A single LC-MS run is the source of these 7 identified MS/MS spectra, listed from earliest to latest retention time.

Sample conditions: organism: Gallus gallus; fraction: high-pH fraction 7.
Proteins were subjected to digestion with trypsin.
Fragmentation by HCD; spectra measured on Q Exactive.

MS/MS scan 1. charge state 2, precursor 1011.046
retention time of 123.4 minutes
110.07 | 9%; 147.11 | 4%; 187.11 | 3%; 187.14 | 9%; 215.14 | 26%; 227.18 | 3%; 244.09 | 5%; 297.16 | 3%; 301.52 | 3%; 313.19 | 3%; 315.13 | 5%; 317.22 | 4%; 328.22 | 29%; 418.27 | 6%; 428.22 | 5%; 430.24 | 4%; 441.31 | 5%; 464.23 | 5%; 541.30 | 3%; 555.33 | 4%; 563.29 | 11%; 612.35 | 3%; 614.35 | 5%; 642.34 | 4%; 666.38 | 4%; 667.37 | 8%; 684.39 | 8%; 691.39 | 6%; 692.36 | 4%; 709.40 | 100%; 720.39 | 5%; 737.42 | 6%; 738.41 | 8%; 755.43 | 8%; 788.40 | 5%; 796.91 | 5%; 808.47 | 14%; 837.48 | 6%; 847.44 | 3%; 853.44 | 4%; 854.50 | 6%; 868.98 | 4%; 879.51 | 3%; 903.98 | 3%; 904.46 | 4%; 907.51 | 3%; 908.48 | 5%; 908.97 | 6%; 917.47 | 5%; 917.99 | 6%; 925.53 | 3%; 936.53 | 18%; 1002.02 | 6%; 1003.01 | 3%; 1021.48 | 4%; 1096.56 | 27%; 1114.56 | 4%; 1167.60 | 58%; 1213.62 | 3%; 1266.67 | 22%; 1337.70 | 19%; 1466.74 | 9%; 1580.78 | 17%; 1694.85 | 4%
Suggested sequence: TLLLNEAVAC[Carbamidomethyl]GAVPGHTAVK
Probability: 0.99
Other candidates: n/a
Peaks accounted for:
110.07 | 9% <imm. H>; 147.11 | 4% <y1>; 187.11 | 3% <unknown>; 187.14 | 9% <a2>; 215.14 | 26% <b2>; 227.18 | 3% <internal-LL>; 244.09 | 5% <internal-NE>; 297.16 | 3% <unknown>; 301.52 | 3% <unknown>; 313.19 | 3% <unknown>; 315.13 | 5% <internal-NEA>; 317.22 | 4% <y3>; 328.22 | 29% <b3>; 418.27 | 6% <y4>; 428.22 | 5% <internal-LNEA>; 430.24 | 4% <unknown>; 441.31 | 5% <b4>; 464.23 | 5% <internal-PGHTA>; 541.30 | 3% <unknown>; 555.33 | 4% <y5>; 563.29 | 11% <internal-PGHTAV>; 612.35 | 3% <y6>; 614.35 | 5% <unknown>; 642.34 | 4% <unknown>; 666.38 | 4% <b6-H2O>; 667.37 | 8% <b6-NH3>; 684.39 | 8% <b6>; 691.39 | 6% <y7-H2O>; 692.36 | 4% <unknown>; 709.40 | 100% <y7>; 720.39 | 5% <unknown>; 737.42 | 6% <b7-H2O>; 738.41 | 8% <b7-NH3>; 755.43 | 8% <b7>; 788.40 | 5% <unknown>; 796.91 | 5% <unknown>; 808.47 | 14% <y8>; 837.48 | 6% <b8-NH3>; 847.44 | 3% <y17 2+>; 853.44 | 4% <unknown>; 854.50 | 6% <b8>; 868.98 | 4% <unknown>; 879.51 | 3% <y9>; 903.98 | 3% <y18 2+>; 904.46 | 4% <unknown>; 907.51 | 3% <unknown>; 908.48 | 5% <unknown>; 908.97 | 6% <unknown>; 917.47 | 5% <unknown>; 917.99 | 6% <unknown>; 925.53 | 3% <unknown>; 936.53 | 18% <y10>; 1002.02 | 6% <unknown>; 1003.01 | 3% <unknown>; 1021.48 | 4% <unknown>; 1096.56 | 27% <y11>; 1114.56 | 4% <unknown>; 1167.60 | 58% <y12>; 1213.62 | 3% <b12>; 1266.67 | 22% <y13>; 1337.70 | 19% <y14>; 1466.74 | 9% <unknown>; 1580.78 | 17% <y16>; 1694.85 | 4% <unknown>

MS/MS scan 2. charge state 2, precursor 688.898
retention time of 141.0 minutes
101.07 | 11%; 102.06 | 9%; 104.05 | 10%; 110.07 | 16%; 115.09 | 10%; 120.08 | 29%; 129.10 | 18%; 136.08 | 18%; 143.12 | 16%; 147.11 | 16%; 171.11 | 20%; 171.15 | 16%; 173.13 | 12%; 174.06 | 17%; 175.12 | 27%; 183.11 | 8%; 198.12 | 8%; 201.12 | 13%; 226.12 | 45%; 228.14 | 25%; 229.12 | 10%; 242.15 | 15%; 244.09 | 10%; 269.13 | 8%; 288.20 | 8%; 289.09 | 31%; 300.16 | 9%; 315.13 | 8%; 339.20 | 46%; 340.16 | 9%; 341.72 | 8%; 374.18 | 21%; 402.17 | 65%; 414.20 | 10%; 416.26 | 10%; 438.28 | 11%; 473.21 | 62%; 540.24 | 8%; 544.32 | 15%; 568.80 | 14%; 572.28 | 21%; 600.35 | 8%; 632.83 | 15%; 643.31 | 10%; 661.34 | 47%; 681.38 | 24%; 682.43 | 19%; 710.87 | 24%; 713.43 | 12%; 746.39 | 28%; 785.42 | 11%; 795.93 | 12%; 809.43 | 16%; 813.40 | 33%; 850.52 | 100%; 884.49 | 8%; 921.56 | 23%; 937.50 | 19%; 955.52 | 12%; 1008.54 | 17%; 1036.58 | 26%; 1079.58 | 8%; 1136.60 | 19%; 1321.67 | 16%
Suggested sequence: AGVLDAPAPPLLSR
Probability: 0.90
Other candidates: n/a
Peaks accounted for:
101.07 | 11% <a2>; 102.06 | 9% <unknown>; 104.05 | 10% <unknown>; 110.07 | 16% <unknown>; 115.09 | 10% <unknown>; 120.08 | 29% <unknown>; 129.10 | 18% <unknown>; 136.08 | 18% <unknown>; 143.12 | 16% <unknown>; 147.11 | 16% <unknown>; 171.11 | 20% <unknown>; 171.15 | 16% <unknown>; 173.13 | 12% <unknown>; 174.06 | 17% <unknown>; 175.12 | 27% <y1>; 183.11 | 8% <unknown>; 198.12 | 8% <unknown>; 201.12 | 13% <unknown>; 226.12 | 45% <unknown>; 228.14 | 25% <b3>; 229.12 | 10% <unknown>; 242.15 | 15% <unknown>; 244.09 | 10% <unknown>; 269.13 | 8% <unknown>; 288.20 | 8% <unknown>; 289.09 | 31% <unknown>; 300.16 | 9% <unknown>; 315.13 | 8% <unknown>; 339.20 | 46% <unknown>; 340.16 | 9% <unknown>; 341.72 | 8% <unknown>; 374.18 | 21% <unknown>; 402.17 | 65% <unknown>; 414.20 | 10% <unknown>; 416.26 | 10% <unknown>; 438.28 | 11% <unknown>; 473.21 | 62% <unknown>; 540.24 | 8% <unknown>; 544.32 | 15% <unknown>; 568.80 | 14% <unknown>; 572.28 | 21% <unknown>; 600.35 | 8% <unknown>; 632.83 | 15% <unknown>; 643.31 | 10% <unknown>; 661.34 | 47% <unknown>; 681.38 | 24% <unknown>; 682.43 | 19% <y6>; 710.87 | 24% <unknown>; 713.43 | 12% <unknown>; 746.39 | 28% <unknown>; 785.42 | 11% <unknown>; 795.93 | 12% <unknown>; 809.43 | 16% <unknown>; 813.40 | 33% <unknown>; 850.52 | 100% <y8>; 884.49 | 8% <unknown>; 921.56 | 23% <y9>; 937.50 | 19% <unknown>; 955.52 | 12% <unknown>; 1008.54 | 17% <unknown>; 1036.58 | 26% <y10>; 1079.58 | 8% <unknown>; 1136.60 | 19% <unknown>; 1321.67 | 16% <unknown>

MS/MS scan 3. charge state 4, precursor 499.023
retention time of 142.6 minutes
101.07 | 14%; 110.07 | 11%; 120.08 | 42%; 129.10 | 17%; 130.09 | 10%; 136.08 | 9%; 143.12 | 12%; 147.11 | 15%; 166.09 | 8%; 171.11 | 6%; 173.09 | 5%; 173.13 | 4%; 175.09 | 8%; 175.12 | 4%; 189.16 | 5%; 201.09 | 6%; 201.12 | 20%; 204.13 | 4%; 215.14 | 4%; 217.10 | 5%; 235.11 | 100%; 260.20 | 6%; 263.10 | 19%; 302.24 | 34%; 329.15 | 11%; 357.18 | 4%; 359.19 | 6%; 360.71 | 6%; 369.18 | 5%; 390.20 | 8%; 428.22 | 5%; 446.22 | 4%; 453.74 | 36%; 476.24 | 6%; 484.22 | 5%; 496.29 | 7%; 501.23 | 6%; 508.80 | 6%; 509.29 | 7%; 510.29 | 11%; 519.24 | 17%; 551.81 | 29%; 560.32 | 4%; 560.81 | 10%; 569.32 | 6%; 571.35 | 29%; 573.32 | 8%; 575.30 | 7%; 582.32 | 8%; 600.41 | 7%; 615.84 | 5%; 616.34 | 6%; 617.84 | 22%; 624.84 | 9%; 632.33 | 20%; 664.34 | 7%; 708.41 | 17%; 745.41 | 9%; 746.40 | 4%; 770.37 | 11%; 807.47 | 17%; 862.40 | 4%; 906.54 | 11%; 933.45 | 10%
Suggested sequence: RLEIAHADLTQLLENEK
Probability: 0.99
Other candidates: n/a
Peaks accounted for:
101.07 | 14% <imm. Q>; 110.07 | 11% <imm. H>; 120.08 | 42% <unknown>; 129.10 | 17% <y1-H2O>; 130.09 | 10% <y1-NH3>; 136.08 | 9% <unknown>; 143.12 | 12% <unknown>; 147.11 | 15% <y1>; 166.09 | 8% <unknown>; 171.11 | 6% <unknown>; 173.09 | 5% <unknown>; 173.13 | 4% <unknown>; 175.09 | 8% <unknown>; 175.12 | 4% <unknown>; 189.16 | 5% <unknown>; 201.09 | 6% <unknown>; 201.12 | 20% <unknown>; 204.13 | 4% <unknown>; 215.14 | 4% <unknown>; 217.10 | 5% <unknown>; 235.11 | 100% <unknown>; 260.20 | 6% <unknown>; 263.10 | 19% <unknown>; 302.24 | 34% <unknown>; 329.15 | 11% <unknown>; 357.18 | 4% <internal-LEN>; 359.19 | 6% <unknown>; 360.71 | 6% <b6 2+>; 369.18 | 5% <unknown>; 390.20 | 8% <y3>; 428.22 | 5% <unknown>; 446.22 | 4% <unknown>; 453.74 | 36% <b8 2+>; 476.24 | 6% <unknown>; 484.22 | 5% <unknown>; 496.29 | 7% <unknown>; 501.23 | 6% <y4-H2O>; 508.80 | 6% <unknown>; 509.29 | 7% <unknown>; 510.29 | 11% <b9 2+>; 519.24 | 17% <y4>; 551.81 | 29% <b10-H2O 2+>; 560.32 | 4% <unknown>; 560.81 | 10% <b10 2+>; 569.32 | 6% <unknown>; 571.35 | 29% <unknown>; 573.32 | 8% <b15 3+>; 575.30 | 7% <y15 3+>; 582.32 | 8% <unknown>; 600.41 | 7% <unknown>; 615.84 | 5% <b11-H2O 2+>; 616.34 | 6% <b16 3+>; 617.84 | 22% <unknown>; 624.84 | 9% <b11 2+>; 632.33 | 20% <y5>; 664.34 | 7% <unknown>; 708.41 | 17% <unknown>; 745.41 | 9% <y6>; 746.40 | 4% <unknown>; 770.37 | 11% <unknown>; 807.47 | 17% <unknown>; 862.40 | 4% <unknown>; 906.54 | 11% <unknown>; 933.45 | 10% <unknown>

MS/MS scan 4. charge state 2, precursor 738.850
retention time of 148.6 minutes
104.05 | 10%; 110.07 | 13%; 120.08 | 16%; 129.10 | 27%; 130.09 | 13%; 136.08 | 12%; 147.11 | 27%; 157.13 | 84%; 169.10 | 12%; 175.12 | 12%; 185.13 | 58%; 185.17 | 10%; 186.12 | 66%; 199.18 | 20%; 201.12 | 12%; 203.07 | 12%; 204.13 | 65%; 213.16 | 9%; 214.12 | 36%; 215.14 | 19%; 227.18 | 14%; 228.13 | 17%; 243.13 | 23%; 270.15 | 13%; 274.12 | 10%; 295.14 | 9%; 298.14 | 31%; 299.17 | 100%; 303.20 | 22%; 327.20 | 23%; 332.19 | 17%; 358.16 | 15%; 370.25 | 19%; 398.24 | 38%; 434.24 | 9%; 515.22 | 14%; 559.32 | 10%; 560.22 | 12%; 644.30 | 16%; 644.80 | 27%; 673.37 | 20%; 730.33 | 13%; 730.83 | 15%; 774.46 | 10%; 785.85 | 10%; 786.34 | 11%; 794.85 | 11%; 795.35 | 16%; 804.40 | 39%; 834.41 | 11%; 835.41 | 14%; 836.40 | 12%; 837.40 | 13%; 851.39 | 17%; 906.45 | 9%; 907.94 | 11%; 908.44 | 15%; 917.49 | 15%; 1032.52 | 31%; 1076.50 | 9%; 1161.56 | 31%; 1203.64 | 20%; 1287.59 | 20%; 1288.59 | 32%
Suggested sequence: DSIEDIMNNLNAK
Probability: 0.90
Other candidates: n/a
Peaks accounted for:
104.05 | 10% <imm. M>; 110.07 | 13% <unknown>; 120.08 | 16% <unknown>; 129.10 | 27% <y1-H2O>; 130.09 | 13% <y1-NH3>; 136.08 | 12% <unknown>; 147.11 | 27% <y1>; 157.13 | 84% <unknown>; 169.10 | 12% <unknown>; 175.12 | 12% <unknown>; 185.13 | 58% <unknown>; 185.17 | 10% <unknown>; 186.12 | 66% <unknown>; 199.18 | 20% <unknown>; 201.12 | 12% <y2-NH3>; 203.07 | 12% <b2>; 204.13 | 65% <unknown>; 213.16 | 9% <unknown>; 214.12 | 36% <unknown>; 215.14 | 19% <unknown>; 227.18 | 14% <unknown>; 228.13 | 17% <unknown>; 243.13 | 23% <unknown>; 270.15 | 13% <unknown>; 274.12 | 10% <unknown>; 295.14 | 9% <unknown>; 298.14 | 31% <b3-H2O>; 299.17 | 100% <internal-LNA>; 303.20 | 22% <unknown>; 327.20 | 23% <unknown>; 332.19 | 17% <y3>; 358.16 | 15% <internal-IED>; 370.25 | 19% <unknown>; 398.24 | 38% <unknown>; 434.24 | 9% <unknown>; 515.22 | 14% <unknown>; 559.32 | 10% <y5>; 560.22 | 12% <b5>; 644.30 | 16% <unknown>; 644.80 | 27% <unknown>; 673.37 | 20% <y6>; 730.33 | 13% <unknown>; 730.83 | 15% <unknown>; 774.46 | 10% <unknown>; 785.85 | 10% <unknown>; 786.34 | 11% <b7-H2O>; 794.85 | 11% <unknown>; 795.35 | 16% <unknown>; 804.40 | 39% <y7>; 834.41 | 11% <unknown>; 835.41 | 14% <unknown>; 836.40 | 12% <unknown>; 837.40 | 13% <unknown>; 851.39 | 17% <unknown>; 906.45 | 9% <unknown>; 907.94 | 11% <unknown>; 908.44 | 15% <unknown>; 917.49 | 15% <y8>; 1032.52 | 31% <y9>; 1076.50 | 9% <unknown>; 1161.56 | 31% <y10>; 1203.64 | 20% <unknown>; 1287.59 | 20% <unknown>; 1288.59 | 32% <unknown>

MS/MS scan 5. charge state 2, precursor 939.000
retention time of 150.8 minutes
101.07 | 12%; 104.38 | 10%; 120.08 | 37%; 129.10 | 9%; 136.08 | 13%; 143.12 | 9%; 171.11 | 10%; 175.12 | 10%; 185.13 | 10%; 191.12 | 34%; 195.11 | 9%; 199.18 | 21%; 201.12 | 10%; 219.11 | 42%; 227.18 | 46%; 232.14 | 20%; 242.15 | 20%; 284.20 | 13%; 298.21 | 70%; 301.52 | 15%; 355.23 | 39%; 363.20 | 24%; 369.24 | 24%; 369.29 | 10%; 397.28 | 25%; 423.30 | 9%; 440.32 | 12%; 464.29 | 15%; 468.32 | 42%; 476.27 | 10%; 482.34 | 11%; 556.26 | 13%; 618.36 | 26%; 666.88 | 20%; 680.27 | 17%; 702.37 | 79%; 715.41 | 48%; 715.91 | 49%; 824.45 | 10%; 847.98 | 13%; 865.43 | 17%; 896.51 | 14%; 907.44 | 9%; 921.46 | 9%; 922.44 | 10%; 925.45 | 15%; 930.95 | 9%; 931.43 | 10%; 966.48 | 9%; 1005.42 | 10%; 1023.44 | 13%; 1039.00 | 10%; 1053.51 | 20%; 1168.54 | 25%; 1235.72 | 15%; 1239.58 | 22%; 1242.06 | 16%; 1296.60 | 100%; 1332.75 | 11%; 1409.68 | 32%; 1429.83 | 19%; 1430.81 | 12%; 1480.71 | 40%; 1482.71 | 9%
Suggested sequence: LLAVAIGADSTYPELTDK
Probability: 0.99
Other candidates: n/a
Peaks accounted for:
101.07 | 12% <unknown>; 104.38 | 10% <unknown>; 120.08 | 37% <unknown>; 129.10 | 9% <y1-H2O>; 136.08 | 13% <imm. Y>; 143.12 | 9% <internal-AV-CO>; 171.11 | 10% <internal-AV>; 175.12 | 10% <unknown>; 185.13 | 10% <internal-LA>; 191.12 | 34% <unknown>; 195.11 | 9% <unknown>; 199.18 | 21% <a2>; 201.12 | 10% <unknown>; 219.11 | 42% <unknown>; 227.18 | 46% <b2>; 232.14 | 20% <unknown>; 242.15 | 20% <internal-AVA>; 284.20 | 13% <internal-LAV>; 298.21 | 70% <b3>; 301.52 | 15% <unknown>; 355.23 | 39% <internal-LAVA>; 363.20 | 24% <unknown>; 369.24 | 24% <unknown>; 369.29 | 10% <a4>; 397.28 | 25% <b4>; 423.30 | 9% <unknown>; 440.32 | 12% <a5>; 464.29 | 15% <unknown>; 468.32 | 42% <b5>; 476.27 | 10% <y4>; 482.34 | 11% <unknown>; 556.26 | 13% <internal-PELTD>; 618.36 | 26% <unknown>; 666.88 | 20% <unknown>; 680.27 | 17% <unknown>; 702.37 | 79% <y6>; 715.41 | 48% <unknown>; 715.91 | 49% <unknown>; 824.45 | 10% <unknown>; 847.98 | 13% <unknown>; 865.43 | 17% <y7>; 896.51 | 14% <unknown>; 907.44 | 9% <unknown>; 921.46 | 9% <unknown>; 922.44 | 10% <unknown>; 925.45 | 15% <unknown>; 930.95 | 9% <unknown>; 931.43 | 10% <unknown>; 966.48 | 9% <y8>; 1005.42 | 10% <unknown>; 1023.44 | 13% <unknown>; 1039.00 | 10% <unknown>; 1053.51 | 20% <y9>; 1168.54 | 25% <y10>; 1235.72 | 15% <unknown>; 1239.58 | 22% <y11>; 1242.06 | 16% <unknown>; 1296.60 | 100% <y12>; 1332.75 | 11% <unknown>; 1409.68 | 32% <y13>; 1429.83 | 19% <unknown>; 1430.81 | 12% <unknown>; 1480.71 | 40% <y14>; 1482.71 | 9% <unknown>

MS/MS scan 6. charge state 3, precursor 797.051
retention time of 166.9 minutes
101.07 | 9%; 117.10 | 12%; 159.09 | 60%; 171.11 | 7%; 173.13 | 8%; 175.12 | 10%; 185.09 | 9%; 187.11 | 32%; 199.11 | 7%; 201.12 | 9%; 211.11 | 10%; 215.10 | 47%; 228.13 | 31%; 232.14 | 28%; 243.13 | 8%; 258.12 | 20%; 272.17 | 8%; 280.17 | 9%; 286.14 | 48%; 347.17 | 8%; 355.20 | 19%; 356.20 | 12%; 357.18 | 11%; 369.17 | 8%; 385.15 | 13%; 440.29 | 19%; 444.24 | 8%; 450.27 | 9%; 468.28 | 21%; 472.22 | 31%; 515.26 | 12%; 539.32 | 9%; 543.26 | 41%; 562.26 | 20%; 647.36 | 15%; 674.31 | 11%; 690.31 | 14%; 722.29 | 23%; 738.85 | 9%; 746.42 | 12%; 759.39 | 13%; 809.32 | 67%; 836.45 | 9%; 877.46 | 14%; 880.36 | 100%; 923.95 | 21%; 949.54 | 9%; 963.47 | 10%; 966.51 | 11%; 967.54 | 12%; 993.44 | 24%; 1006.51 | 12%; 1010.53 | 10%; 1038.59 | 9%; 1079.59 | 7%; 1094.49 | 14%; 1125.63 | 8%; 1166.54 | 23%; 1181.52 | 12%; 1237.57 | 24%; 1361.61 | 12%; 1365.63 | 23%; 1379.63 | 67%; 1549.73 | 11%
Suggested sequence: DVAWAPSIGLPTSTIASC[Carbamidomethyl]SQDGR
Probability: 0.99
Other candidates: n/a
Peaks accounted for:
101.07 | 9% <imm. Q>; 117.10 | 12% <unknown>; 159.09 | 60% <imm. W>; 171.11 | 7% <internal-VA>; 173.13 | 8% <internal-SI-CO>; 175.12 | 10% <y1>; 185.09 | 9% <internal-PS>; 187.11 | 32% <a2>; 199.11 | 7% <internal-PT>; 201.12 | 9% <internal-SI>; 211.11 | 10% <unknown>; 215.10 | 47% <b2>; 228.13 | 31% <unknown>; 232.14 | 28% <y2>; 243.13 | 8% <unknown>; 258.12 | 20% <internal-AW>; 272.17 | 8% <unknown>; 280.17 | 9% <unknown>; 286.14 | 48% <b3>; 347.17 | 8% <y3>; 355.20 | 19% <internal-PSIG>; 356.20 | 12% <unknown>; 357.18 | 11% <unknown>; 369.17 | 8% <unknown>; 385.15 | 13% <unknown>; 440.29 | 19% <unknown>; 444.24 | 8% <unknown>; 450.27 | 9% <unknown>; 468.28 | 21% <internal-PSIGL>; 472.22 | 31% <b4>; 515.26 | 12% <a5>; 539.32 | 9% <unknown>; 543.26 | 41% <b5>; 562.26 | 20% <y5>; 647.36 | 15% <unknown>; 674.31 | 11% <unknown>; 690.31 | 14% <y13 2+>; 722.29 | 23% <y6>; 738.85 | 9% <unknown>; 746.42 | 12% <unknown>; 759.39 | 13% <unknown>; 809.32 | 67% <y7>; 836.45 | 9% <unknown>; 877.46 | 14% <unknown>; 880.36 | 100% <y8>; 923.95 | 21% <y18 2+>; 949.54 | 9% <unknown>; 963.47 | 10% <unknown>; 966.51 | 11% <unknown>; 967.54 | 12% <unknown>; 993.44 | 24% <y9>; 1006.51 | 12% <unknown>; 1010.53 | 10% <b10>; 1038.59 | 9% <unknown>; 1079.59 | 7% <unknown>; 1094.49 | 14% <y10>; 1125.63 | 8% <unknown>; 1166.54 | 23% <unknown>; 1181.52 | 12% <y11>; 1237.57 | 24% <unknown>; 1361.61 | 12% <y13-H2O>; 1365.63 | 23% <unknown>; 1379.63 | 67% <y13>; 1549.73 | 11% <y15>
Apparently also in the isolation window: VQQAC[Carbamidomethyl]EMVMDILR, charge 2, m/z 796.88; its peaks: b2 228.13, y5 647.36, y6 746.42, y7 877.46, y8 1006.51, y9 1166.54, y10 1237.57, y11 1365.63

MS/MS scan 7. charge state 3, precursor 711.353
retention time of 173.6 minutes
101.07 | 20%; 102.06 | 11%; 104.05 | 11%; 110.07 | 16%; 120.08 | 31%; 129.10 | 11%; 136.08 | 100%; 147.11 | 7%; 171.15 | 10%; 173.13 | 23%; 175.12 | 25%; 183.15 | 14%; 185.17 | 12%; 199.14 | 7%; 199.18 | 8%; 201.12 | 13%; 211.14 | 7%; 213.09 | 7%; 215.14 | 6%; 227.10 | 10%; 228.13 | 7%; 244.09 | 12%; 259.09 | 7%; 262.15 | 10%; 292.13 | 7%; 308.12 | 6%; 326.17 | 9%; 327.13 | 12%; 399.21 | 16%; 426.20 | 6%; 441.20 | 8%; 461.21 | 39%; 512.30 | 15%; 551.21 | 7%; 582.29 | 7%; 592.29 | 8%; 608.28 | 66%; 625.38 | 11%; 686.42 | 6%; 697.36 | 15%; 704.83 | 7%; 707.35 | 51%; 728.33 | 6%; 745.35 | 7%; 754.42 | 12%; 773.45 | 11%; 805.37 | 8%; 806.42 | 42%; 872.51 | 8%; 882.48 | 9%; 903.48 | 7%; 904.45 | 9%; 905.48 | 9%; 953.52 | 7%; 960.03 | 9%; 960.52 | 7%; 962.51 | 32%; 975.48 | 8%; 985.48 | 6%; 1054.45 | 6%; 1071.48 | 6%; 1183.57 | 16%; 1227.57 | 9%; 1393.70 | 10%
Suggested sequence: GMSLNLEPDNVGVVVFGNDR
Probability: 0.90
Other candidates: n/a
Peaks accounted for:
101.07 | 20% <unknown>; 102.06 | 11% <imm. E>; 104.05 | 11% <imm. M>; 110.07 | 16% <unknown>; 120.08 | 31% <imm. F>; 129.10 | 11% <unknown>; 136.08 | 100% <unknown>; 147.11 | 7% <unknown>; 171.15 | 10% <unknown>; 173.13 | 23% <unknown>; 175.12 | 25% <y1>; 183.15 | 14% <unknown>; 185.17 | 12% <unknown>; 199.14 | 7% <unknown>; 199.18 | 8% <unknown>; 201.12 | 13% <unknown>; 211.14 | 7% <unknown>; 213.09 | 7% <unknown>; 215.14 | 6% <unknown>; 227.10 | 10% <unknown>; 228.13 | 7% <unknown>; 244.09 | 12% <unknown>; 259.09 | 7% <unknown>; 262.15 | 10% <unknown>; 292.13 | 7% <unknown>; 308.12 | 6% <unknown>; 326.17 | 9% <unknown>; 327.13 | 12% <internal-PDN>; 399.21 | 16% <unknown>; 426.20 | 6% <internal-PDNV>; 441.20 | 8% <unknown>; 461.21 | 39% <y4>; 512.30 | 15% <unknown>; 551.21 | 7% <unknown>; 582.29 | 7% <internal-PDNVGV>; 592.29 | 8% <unknown>; 608.28 | 66% <y5>; 625.38 | 11% <unknown>; 686.42 | 6% <unknown>; 697.36 | 15% <unknown>; 704.83 | 7% <unknown>; 707.35 | 51% <y6>; 728.33 | 6% <b7-NH3>; 745.35 | 7% <b7>; 754.42 | 12% <unknown>; 773.45 | 11% <unknown>; 805.37 | 8% <unknown>; 806.42 | 42% <y7>; 872.51 | 8% <unknown>; 882.48 | 9% <unknown>; 903.48 | 7% <unknown>; 904.45 | 9% <unknown>; 905.48 | 9% <y8>; 953.52 | 7% <unknown>; 960.03 | 9% <unknown>; 960.52 | 7% <unknown>; 962.51 | 32% <y9>; 975.48 | 8% <unknown>; 985.48 | 6% <unknown>; 1054.45 | 6% <b10-NH3>; 1071.48 | 6% <b10>; 1183.57 | 16% <unknown>; 1227.57 | 9% <b12>; 1393.70 | 10% <unknown>
Apparently also in the isolation window: SGYQDMPEYENFHHLLQAPIDDAQEILHSR, charge 5, m/z 711.54; its peaks: y2 262.15, b3 308.12, y3 399.21, y6 754.42, y7 882.48, y8 953.52, y10 1183.57, y12 1393.70